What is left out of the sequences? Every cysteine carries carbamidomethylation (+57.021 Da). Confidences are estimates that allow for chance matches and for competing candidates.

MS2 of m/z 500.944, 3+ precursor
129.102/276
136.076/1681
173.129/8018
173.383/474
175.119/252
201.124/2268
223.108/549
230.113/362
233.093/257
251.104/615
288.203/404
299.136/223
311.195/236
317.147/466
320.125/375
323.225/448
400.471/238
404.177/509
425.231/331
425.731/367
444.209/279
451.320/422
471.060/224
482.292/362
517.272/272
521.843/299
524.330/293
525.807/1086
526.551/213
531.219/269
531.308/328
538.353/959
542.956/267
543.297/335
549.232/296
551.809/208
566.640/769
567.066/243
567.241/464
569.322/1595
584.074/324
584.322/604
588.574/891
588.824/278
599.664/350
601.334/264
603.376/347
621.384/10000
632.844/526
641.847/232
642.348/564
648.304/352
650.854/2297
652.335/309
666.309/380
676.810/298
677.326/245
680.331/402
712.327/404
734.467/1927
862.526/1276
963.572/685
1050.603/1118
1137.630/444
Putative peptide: TVYSSTQIPHVLR
Conf.: 0.99
Elemental formula: C67H109N19O20
Neutral mass: 1499.810 Da
Specificity: one end was not made by the enzyme
Residues the ladder does not order: T1-V2, H10-V11
Interpreted peaks: 621.384: y5+, 173.129: a2+, 650.854: y11++, 201.124: b2+, 734.467: y6+, 136.076: imm Y, 569.322: y10++, 862.526: y7+, 1050.603: y9+, 525.807: y9++, 963.572: y8+, 251.104: internal-YS, 223.108: internal-YS-CO, 404.177: internal-SSTQ, 317.147: internal-STQ, 1137.630: y10+, 288.203: y2+, 230.113: internal-TQ, 482.292: y8++, 524.330: y4+, 233.093: internal-YS-H2O, 175.119: y1+, 311.195: y5++, 641.847: y11-H2O++, 299.136: internal-STQ-H2O

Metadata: Taxonomy: Ferrimicrobium acidiphilum DSM 19497. The sample: strain: DSM 19497; material: cells. The peptides come from proteins digested with trypsin. These are HCD spectra acquired on Orbitrap Fusion.